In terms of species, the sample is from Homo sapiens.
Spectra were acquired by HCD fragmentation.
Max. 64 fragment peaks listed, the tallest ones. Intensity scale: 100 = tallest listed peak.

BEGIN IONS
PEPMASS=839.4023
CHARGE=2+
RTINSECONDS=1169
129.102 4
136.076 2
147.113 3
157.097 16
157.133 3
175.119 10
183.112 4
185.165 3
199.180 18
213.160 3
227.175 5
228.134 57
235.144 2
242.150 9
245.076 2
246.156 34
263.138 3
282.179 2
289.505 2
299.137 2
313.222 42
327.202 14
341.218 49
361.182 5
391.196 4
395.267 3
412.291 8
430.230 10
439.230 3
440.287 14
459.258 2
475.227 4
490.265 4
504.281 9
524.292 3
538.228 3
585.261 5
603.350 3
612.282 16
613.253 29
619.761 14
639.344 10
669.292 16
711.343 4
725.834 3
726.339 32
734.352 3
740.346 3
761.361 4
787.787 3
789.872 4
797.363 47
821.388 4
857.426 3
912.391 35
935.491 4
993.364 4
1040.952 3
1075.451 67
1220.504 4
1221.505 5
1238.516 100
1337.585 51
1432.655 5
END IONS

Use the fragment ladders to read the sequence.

The precursor sits at m/z 839.4023 with charge 2+, so the neutral mass is 1676.790 Da.

Start at 19.018 (water plus a proton) and follow the y series from the C-terminus:
y1 175.119: +156.101 = R
y2 246.156: +71.037 = A
y3 361.182: +115.026 = D
y4 475.227: +114.045 = N
y5 612.282: +137.055 = H
y6 740.346: +128.064 = Q
y7 797.363: +57.017 = G
y8 912.391: +115.028 = D
y9 1075.451: +163.060 = Y
y10 1238.516: +163.065 = Y
y11 1337.585: +99.069 = V
MH+ minus the last y ion: 340.21 = a gap, left open

b series (read from the N-terminus; start 1.007, a proton):
b 157.097: +156.090 = possibly R, or G + V (order not shown)
b 228.134: +71.037 = A
b 341.218: +113.084 = L/I
b 440.287: +99.069 = V
b 603.350: +163.063 = Y
b 1432.655: +829.305 = a gap, left open
Gap between the last b ion and the whole peptide (MH+, less water): 227.13 = possibly A + R, or L/I + N, or Q + V (order not shown)

Sequence with mass gaps: <156.090>ALVYYDGQHNDAR. I and L are not distinguished.

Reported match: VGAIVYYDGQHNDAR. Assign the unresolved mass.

VG weighs 156.090, for the gap of 156.090.
The whole peptide comes to 1676.791 Da, against 1676.790 measured.

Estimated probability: 99%
Matched peaks:
129.102  a2
136.076  imm. Y
157.097  b2
175.119  y1
185.165  int(IV-CO)
213.160  int(IV)
228.134  b3
235.144  int(VY-CO)
242.150  int(GAI)
246.156  y2
263.138  int(VY)
313.222  a4
341.218  b4
361.182  y3
412.291  a5
440.287  b5
475.227  y4
538.228  y9++
603.350  b6
612.282  y5
619.761  y10++
669.292  y11++
725.834  y12++
740.346  y6
761.361  y13++
789.872  y14++
797.363  y7
912.391  y8
1075.451  y9
1220.504  y10-H2O
1221.505  y10-H2O 13C
1238.516  y10
1337.585  y11
1432.655  b13